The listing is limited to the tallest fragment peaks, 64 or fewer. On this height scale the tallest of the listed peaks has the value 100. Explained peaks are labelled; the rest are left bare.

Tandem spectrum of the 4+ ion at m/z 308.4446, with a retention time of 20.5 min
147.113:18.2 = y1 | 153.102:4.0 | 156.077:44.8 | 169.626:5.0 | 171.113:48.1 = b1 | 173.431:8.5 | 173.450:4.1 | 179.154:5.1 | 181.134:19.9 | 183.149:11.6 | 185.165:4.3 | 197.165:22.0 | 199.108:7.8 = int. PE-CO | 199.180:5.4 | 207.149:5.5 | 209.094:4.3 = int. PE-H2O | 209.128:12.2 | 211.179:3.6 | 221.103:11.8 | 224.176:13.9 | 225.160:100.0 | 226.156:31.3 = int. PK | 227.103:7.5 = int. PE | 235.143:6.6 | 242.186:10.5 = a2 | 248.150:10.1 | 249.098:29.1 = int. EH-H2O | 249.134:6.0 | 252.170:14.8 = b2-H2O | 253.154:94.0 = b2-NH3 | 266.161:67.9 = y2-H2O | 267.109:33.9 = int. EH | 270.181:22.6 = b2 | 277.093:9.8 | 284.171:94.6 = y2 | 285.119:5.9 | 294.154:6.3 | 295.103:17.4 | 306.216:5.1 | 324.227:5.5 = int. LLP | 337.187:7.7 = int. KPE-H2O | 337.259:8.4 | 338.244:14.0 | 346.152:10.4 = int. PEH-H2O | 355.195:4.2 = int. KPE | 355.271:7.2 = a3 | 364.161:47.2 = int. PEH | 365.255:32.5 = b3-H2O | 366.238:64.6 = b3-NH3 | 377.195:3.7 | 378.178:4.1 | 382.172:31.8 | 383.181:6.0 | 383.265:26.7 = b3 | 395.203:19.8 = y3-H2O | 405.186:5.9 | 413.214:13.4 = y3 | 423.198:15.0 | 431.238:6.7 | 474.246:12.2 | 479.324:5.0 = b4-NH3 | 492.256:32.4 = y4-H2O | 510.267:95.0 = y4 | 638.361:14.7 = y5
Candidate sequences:
* [+42.0106]-KVLLPKPEHK [0.90]
Mods: acetylation on the N-terminus; Molecular formula: C58H99N15O14; Bonds covered: 8 of 9; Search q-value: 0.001; Protein: Polyribonucleotide nucleotidyltransferase (pnp, Q18BI4); Protein's organism: Clostridioides difficile; Precursor neutral mass: 1229.749 Da; Stretches of unproven order: L4-P5

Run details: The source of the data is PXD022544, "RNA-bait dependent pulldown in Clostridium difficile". The sample is from Clostridioides difficile 630. Sample details: strain: 630; material: cell lysate; extract: RNA-bait pull-down eluate (streptavidin beads). Proteolytic enzyme: trypsin. Acquired on Orbitrap Fusion with HCD.